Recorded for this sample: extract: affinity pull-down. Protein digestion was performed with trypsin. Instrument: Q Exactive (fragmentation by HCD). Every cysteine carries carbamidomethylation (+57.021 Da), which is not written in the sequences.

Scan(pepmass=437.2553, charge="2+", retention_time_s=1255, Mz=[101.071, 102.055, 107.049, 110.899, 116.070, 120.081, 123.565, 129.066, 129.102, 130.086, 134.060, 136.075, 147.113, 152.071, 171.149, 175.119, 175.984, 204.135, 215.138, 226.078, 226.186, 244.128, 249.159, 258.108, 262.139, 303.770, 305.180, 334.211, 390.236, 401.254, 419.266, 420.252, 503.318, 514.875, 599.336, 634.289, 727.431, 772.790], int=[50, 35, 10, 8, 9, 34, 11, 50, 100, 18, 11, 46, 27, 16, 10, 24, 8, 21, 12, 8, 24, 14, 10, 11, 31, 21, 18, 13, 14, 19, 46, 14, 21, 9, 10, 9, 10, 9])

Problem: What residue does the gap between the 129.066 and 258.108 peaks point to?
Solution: Gap 129.042: glutamate (E), residue mass 129.043.

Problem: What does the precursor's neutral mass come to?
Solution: Result 872.496 Da; calc: (m/z − 1.00728) × 2.

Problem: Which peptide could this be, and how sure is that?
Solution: GAEILKDK
Confidence: almost certain, 99%

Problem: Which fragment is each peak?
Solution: a2 = 101.071 | imm E = 102.055 | b2 = 129.066 | y1-H2O = 129.102 | y1-NH3 = 130.086 | y1 = 147.113 | y2-H2O = 244.128 | b3 = 258.108 | y2 = 262.139 | y3 = 390.236 | y4 = 503.318 | y6-H2O = 727.431

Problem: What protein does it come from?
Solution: Glycogen debranching enzyme (CG9485-RB, C7LAB1), residues 1278 to 1285 (not unique: other genes encoding it, 2).

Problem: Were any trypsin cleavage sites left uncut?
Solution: 1 left uncut: after K6.

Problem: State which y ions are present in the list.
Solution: y1, y2, y3 and y4.